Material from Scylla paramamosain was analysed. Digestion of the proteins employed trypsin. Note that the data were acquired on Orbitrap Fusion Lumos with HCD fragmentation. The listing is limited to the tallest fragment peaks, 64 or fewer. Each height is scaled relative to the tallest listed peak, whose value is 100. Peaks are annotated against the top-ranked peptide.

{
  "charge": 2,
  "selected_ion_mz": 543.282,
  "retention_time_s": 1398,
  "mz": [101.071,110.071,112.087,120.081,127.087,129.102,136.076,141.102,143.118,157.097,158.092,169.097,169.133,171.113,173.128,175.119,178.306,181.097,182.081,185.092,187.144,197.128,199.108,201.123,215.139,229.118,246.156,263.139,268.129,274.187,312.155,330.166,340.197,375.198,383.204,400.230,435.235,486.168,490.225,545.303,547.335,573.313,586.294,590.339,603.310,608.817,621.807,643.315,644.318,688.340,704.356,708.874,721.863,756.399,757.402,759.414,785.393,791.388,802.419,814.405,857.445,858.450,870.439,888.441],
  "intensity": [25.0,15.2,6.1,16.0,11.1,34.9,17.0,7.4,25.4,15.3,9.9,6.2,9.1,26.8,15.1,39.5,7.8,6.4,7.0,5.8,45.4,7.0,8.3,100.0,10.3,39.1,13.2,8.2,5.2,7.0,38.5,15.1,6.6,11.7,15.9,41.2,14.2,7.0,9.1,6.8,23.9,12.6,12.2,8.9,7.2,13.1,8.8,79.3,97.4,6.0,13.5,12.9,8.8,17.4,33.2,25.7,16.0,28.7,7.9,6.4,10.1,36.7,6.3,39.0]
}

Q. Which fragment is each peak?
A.
y1: 175.12
y4: 400.23
y6: 586.29
y7: 643.32
y8: 756.40
y9: 857.45
b2: 229.12
b3: 330.17
y1-NH3: 158.09
y4-NH3: 383.20
b3-H2O: 312.16
a2: 201.12
R-NH3 immonium: 112.09

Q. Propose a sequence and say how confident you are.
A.
1) DITIGGEPAGR [0.99]

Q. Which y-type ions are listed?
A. y1, y4, y6, y7, y8 and y9.